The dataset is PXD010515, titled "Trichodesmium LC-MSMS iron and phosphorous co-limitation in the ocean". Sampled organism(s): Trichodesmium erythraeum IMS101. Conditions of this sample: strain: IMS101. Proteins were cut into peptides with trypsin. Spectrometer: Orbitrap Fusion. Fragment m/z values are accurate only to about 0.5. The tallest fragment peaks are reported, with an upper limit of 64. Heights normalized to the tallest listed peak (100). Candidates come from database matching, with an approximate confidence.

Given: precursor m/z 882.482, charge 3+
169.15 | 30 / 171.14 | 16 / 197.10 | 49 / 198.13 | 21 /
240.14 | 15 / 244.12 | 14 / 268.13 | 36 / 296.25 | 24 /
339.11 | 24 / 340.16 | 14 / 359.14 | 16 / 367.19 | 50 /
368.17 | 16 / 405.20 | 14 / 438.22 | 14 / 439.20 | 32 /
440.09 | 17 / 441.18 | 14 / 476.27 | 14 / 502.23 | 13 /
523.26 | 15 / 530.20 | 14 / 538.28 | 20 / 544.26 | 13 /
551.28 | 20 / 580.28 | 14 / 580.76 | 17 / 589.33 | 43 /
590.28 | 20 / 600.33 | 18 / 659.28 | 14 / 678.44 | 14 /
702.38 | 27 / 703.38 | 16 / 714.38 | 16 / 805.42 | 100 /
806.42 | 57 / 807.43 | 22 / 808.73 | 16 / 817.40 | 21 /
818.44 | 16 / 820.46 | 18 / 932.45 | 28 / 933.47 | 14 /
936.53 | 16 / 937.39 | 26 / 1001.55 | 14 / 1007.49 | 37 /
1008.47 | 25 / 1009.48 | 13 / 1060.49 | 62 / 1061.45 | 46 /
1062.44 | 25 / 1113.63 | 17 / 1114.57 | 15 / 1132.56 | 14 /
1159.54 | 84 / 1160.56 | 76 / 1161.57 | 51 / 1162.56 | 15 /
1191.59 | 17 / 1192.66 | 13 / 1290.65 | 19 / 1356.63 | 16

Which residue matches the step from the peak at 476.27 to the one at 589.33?
Here the gap is 113.06, a match for leucine or isoleucine (L/I) with its residue mass of 113.08.

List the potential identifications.
HGPIALLDDQVPVVAIAMPGLVYEK (prob. 0.99)

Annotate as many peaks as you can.
b4 at 405.20, y3 at 439.20, b5 at 476.27, y4 at 538.28, b11(2+) at 580.76, b6 at 589.33, b6+i at 590.28, b13(2+) at 678.44, b7 at 702.38, b7+i at 703.38, y7 at 805.42, y7+i at 806.42, b8 at 817.40, b16(2+) at 820.46, b9 at 932.45, b9+i at 933.47, y8 at 936.53, y9 at 1007.49, y9+i at 1008.47, b10 at 1060.49, b10+i at 1061.45, b11 at 1159.54, b11+i at 1160.56, y11 at 1191.59, y11+i at 1192.66, y12 at 1290.65

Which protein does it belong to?
Glutamine--fructose-6-phosphate aminotransferase [isomerizing] (glmS, Q119B0), residues 531 to 555.

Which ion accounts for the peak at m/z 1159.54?
That peak, m/z 1159.54, is b11: the first 11 residues (HGPIALLDDQV), charge 1+.